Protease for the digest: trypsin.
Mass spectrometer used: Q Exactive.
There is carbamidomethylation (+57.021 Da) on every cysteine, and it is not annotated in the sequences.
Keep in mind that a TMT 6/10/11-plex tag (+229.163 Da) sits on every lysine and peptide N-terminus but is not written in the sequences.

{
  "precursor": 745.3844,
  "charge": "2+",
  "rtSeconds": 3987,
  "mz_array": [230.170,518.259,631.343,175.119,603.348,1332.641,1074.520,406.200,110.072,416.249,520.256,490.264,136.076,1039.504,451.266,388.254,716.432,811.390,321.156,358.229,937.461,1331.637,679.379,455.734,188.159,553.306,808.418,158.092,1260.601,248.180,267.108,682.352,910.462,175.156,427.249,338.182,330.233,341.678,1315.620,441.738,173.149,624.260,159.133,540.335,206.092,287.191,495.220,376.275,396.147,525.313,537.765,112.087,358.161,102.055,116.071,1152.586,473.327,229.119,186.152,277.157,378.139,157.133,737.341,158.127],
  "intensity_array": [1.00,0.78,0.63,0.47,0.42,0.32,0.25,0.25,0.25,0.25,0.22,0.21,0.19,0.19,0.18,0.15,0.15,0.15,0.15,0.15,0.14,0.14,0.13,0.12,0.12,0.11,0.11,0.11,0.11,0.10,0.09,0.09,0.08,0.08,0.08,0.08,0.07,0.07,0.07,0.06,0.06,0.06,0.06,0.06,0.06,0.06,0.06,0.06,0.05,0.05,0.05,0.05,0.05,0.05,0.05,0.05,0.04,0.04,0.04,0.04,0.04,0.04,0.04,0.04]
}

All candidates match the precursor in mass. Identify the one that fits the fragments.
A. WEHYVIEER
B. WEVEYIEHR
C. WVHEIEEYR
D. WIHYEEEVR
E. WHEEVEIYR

E fits best.

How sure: 99%
Fragment assignments: 230.170: intact tag, 175.119: y1, 1074.520: y8, 406.200: b4 2+, 110.072: immonium H, 416.249: b1, 520.256: b6 2+, 136.076: immonium Y, 1039.504: b6, 451.266: y3, 388.254: a1, 811.390: b4, 321.156: y2-NH3, 937.461: y7, 679.379: y5, 455.734: b5 2+, 553.306: b2, 808.418: y6, 158.092: y1-NH3, 267.108: int HE, 682.352: b3, 910.462: b5, 338.182: y2, 495.220: int HEEV, 525.313: a2, 537.765: y8 2+, 112.087: immonium R-NH3, 358.161: int EEV, 102.055: immonium E, 1152.586: b7, 229.119: int EV